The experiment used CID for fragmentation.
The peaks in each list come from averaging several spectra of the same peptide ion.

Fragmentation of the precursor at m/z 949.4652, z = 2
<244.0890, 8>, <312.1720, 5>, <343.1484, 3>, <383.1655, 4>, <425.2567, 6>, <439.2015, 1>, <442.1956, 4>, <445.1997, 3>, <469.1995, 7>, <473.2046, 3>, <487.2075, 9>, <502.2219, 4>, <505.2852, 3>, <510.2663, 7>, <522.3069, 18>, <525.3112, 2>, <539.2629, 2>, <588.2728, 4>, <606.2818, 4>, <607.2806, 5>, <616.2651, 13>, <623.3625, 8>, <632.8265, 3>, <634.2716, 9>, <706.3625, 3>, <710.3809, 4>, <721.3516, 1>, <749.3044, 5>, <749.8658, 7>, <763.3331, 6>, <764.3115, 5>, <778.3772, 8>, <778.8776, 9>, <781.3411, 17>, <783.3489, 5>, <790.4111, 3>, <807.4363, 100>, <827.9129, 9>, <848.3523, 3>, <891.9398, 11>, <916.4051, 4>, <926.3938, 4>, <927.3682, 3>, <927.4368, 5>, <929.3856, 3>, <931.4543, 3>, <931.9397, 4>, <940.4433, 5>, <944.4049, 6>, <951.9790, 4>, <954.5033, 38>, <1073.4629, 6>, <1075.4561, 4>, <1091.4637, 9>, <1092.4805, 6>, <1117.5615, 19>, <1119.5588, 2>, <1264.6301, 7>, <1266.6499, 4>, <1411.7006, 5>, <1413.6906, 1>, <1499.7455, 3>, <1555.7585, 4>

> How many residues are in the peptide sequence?
Number of residues: 16.

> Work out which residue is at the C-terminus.
The residue is arginine (R).

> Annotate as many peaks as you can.
y2 +HR: 312.1720
y3 +L: 425.2567
y4 +P: 522.3069
y5 +T: 623.3625
y6 +S: 710.3809
y7 +P: 807.4363
y8 +F: 954.5033
y9 +Y: 1117.5615
y10 +F: 1264.6301
y10++: 632.8265
y11 +F: 1411.7006
y12++ +S: 749.8658
y13 +G: 1555.7585
y13++: 778.3772
y14++ +V: 827.9129
y15++ +Q: 891.9398
b2 +DQ: 244.0890
b5 +VGS: 487.2075
b6 +F: 634.2716
b7 +F: 781.3411
b8 +Y: 944.4049
b9 +F: 1091.4637
y4-NH3: 505.2852
y7-NH3: 790.4111
b5-H2O: 469.1995
b6-H2O: 616.2651
b7-H2O: 763.3331
b7-NH3: 764.3115
b8-H2O: 926.3938
b8-NH3: 927.3682
b9-H2O: 1073.4629
a6: 606.2818
a8: 916.4051
p-H2O++: 940.4433
y13++ M+1: 778.8776
b9 M+1: 1092.4805

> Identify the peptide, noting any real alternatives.
- DQVGSFFYFPSTPLHR, probability 99%

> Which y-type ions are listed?
y2, y3, y4, y5, y6, y7, y8, y9, y10, y11, y12, y13, y14 and y15.

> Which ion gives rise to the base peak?
m/z 807.4363 is assigned as y7, that is, the last 7 residues (PSTPLHR), charge 1+.